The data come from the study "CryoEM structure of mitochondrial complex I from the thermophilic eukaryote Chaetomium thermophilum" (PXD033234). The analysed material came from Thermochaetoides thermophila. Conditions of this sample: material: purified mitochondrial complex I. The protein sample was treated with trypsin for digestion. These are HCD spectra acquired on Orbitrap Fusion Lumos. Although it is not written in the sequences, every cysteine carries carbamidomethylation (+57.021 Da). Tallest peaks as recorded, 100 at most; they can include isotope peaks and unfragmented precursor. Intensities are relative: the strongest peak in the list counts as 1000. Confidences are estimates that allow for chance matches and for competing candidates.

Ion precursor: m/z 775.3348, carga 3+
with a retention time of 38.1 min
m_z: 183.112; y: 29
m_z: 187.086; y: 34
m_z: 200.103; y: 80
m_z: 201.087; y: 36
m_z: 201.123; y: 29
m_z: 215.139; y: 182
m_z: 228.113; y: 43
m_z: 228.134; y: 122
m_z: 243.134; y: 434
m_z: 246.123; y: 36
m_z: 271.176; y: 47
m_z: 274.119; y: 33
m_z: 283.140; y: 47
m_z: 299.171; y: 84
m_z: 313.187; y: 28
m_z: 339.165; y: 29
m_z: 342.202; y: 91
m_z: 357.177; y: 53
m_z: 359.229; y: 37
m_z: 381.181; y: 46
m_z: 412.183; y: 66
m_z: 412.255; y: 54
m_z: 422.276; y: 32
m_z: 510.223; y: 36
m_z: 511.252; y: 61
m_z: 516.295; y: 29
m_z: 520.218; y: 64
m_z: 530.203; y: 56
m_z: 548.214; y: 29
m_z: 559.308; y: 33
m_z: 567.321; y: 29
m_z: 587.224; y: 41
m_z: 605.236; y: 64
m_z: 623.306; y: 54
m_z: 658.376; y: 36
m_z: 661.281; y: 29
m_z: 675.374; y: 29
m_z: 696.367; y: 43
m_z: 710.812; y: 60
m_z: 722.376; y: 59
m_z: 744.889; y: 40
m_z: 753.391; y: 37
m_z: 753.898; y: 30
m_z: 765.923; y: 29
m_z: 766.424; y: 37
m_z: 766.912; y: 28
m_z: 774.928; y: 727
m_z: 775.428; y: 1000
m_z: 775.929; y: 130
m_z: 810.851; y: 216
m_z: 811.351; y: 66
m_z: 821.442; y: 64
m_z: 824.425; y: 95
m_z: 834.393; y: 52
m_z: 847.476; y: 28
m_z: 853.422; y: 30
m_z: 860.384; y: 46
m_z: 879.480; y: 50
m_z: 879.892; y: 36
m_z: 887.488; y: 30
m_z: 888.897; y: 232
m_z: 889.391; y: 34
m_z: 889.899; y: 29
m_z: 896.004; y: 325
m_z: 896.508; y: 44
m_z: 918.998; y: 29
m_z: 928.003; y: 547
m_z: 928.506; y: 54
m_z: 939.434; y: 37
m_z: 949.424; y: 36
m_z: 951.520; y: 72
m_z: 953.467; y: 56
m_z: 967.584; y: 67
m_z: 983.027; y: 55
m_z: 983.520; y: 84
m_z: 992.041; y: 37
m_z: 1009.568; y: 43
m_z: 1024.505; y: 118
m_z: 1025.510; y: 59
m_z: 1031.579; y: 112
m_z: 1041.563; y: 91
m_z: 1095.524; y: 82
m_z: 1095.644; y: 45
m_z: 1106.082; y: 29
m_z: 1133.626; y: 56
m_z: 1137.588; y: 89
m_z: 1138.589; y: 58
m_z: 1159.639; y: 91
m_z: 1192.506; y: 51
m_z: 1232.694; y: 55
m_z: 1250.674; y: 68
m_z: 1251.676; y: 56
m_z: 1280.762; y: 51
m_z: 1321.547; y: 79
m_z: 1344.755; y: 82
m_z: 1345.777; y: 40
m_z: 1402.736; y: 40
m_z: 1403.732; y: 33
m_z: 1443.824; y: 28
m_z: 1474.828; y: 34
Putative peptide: [Gln->pyro-Glu]-QYSWGVAEVENEDHCDFKK (0.99)
Molecular formula: C102H142N26O35S
Calculated mass: 2322.9852 Da
Bonds covered: 9 of 18
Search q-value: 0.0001
Ion assignments:
- y3, 422.276
- y6, 834.393
- y7, 949.424
- y9, 1192.506
- y10, 1321.547
- y10++, 661.281
- y11++, 710.812
- y13++, 810.851
- y14++, 860.384
- y15++, 888.897
- b4, 548.214
- b5, 605.236
- y15-H2O++, 879.892
- b4-H2O, 530.203
- b5-H2O, 587.224
- a4, 520.218
- y13++ isotope, 811.351